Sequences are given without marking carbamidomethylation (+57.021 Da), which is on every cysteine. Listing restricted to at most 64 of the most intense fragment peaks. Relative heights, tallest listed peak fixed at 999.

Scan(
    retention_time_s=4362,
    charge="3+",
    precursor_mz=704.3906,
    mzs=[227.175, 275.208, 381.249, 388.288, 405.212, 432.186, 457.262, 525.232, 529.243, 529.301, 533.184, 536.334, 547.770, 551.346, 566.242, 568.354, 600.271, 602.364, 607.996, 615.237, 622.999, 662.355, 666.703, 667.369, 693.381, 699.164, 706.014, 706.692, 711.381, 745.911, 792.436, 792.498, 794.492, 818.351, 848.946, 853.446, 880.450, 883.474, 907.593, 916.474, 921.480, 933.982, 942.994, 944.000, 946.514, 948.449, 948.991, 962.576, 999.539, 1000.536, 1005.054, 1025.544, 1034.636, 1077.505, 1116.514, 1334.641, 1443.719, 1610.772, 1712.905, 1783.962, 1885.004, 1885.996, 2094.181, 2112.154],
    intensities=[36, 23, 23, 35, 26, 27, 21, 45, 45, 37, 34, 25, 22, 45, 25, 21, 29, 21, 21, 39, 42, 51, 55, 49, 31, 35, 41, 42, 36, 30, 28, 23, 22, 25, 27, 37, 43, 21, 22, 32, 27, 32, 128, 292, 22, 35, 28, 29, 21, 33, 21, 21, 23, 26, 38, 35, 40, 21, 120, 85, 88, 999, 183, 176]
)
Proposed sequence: LLTAEEYEKEIQLYLKK [99%]
Modified residues: none; Molecular formula: C98H159N21O30; Calculated monoisotopic mass: 2110.1562 Da; Error: -2.9 ppm; Explained intensity: 21%; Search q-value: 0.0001; From protein: Lycopene beta and epsilon cyclase (Fjoh_0926, A5FLG7); Taxon: Flavobacterium johnsoniae; Neutral mass: 2110.150 Da; Stretches of unproven order: E6-K9, E10-I11, Q12-L13
Labelled peaks: b2 at 227.175 | y2 at 275.208 | b4-H2O at 381.249 | y3 at 388.288 | int. QLY at 405.212 | y4 at 551.346 | y12++ at 792.436 | y6 at 792.498 | b14-H2O++ at 853.446 | y14-H2O++ at 883.474 | y15-H2O++ at 933.982 | y15++ at 942.994 | y16++ at 999.539 | y8 at 1034.636 | y13 at 1712.905 | y14 at 1783.962 | y15 at 1885.004

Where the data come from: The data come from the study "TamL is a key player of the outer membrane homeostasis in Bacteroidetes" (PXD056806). The specimen is from Flavobacterium johnsoniae. Experimental condition: medium: CYE medium. Proteins were digested with trypsin. Recorded on timsTOF Pro.